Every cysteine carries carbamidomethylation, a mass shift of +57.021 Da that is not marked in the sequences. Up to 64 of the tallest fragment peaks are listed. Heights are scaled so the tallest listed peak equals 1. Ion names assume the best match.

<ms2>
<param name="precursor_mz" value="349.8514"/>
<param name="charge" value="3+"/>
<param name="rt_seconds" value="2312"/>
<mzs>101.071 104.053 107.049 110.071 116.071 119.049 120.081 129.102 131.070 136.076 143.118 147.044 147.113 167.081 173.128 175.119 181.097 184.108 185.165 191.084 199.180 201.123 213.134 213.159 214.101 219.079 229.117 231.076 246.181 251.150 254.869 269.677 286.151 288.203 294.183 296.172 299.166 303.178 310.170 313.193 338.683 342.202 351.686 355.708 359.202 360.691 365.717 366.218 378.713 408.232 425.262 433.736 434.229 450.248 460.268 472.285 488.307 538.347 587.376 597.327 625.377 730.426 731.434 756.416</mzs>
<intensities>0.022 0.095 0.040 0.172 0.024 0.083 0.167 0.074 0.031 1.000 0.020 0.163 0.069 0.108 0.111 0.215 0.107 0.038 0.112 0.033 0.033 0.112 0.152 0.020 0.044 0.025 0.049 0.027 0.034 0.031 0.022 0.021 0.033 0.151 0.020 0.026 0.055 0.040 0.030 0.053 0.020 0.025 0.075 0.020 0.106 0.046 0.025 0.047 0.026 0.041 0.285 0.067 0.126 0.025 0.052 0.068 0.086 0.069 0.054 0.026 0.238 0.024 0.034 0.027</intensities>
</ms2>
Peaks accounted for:
- 175.119: y1
- 288.203: y2
- 425.262: y3
- 213.134: y3(2+)
- 538.347: y4
- 269.677: y4(2+)
- 625.377: y5
- 313.193: y5(2+)
- 756.416: y6
- 378.713: y6(2+)
- 408.232: y3-NH3
- 433.736: y7-H2O(2+)
- 434.229: y7-NH3(2+)
- 173.128: internal SI-CO
- 191.084: internal MS-CO
- 201.123: internal SI
- 219.079: internal MS
- 251.150: internal IH
- 101.071: immonium Q
- 104.053: immonium M
- 110.071: immonium H
- 136.076: immonium Y
Ranking:
#1 YQMSIHLR (99%)
Explained intensity: 58%; Bond coverage: 6 of 7; Source protein: Sodium/potassium-transporting ATPase subunit alpha-4 (ATP1A4, Q13733); Species: Homo sapiens; Order not fixed by the main ion series: Y1-Q2

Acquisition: Sample: Homo sapiens. Sample details: material: ejaculated spermatozoa. Enzyme used for proteolysis: trypsin. Ions fragmented via HCD.